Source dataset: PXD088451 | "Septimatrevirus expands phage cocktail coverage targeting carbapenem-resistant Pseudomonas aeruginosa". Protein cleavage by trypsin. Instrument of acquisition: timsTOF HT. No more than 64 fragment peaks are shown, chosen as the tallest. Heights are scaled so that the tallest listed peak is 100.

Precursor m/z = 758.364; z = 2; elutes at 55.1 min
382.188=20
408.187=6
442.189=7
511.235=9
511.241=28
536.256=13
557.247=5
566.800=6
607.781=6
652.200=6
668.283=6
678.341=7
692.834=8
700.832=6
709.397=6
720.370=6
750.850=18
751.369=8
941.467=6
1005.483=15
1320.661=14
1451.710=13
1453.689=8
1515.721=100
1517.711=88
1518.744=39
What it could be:
  MHLEPGMSLPM[+15.9949]TR - probable
Modified residues: oxidation on M11
Monoisotopic mass: 1514.7044 Da
Matched intensity: 18%
Cleavages seen: 5 of 12
Observed mass: 1514.713 Da
Order not shown by the fragments: H2-L3, P5-M7, L9-R13
Annotated peaks: {"382.19": "b3+", "442.19": "b8++", "511.24": "b4+", "692.83": "y12++", "720.37": "y6+", "1005.48": "y9+", "1320.66": "y12-CH4SO+"}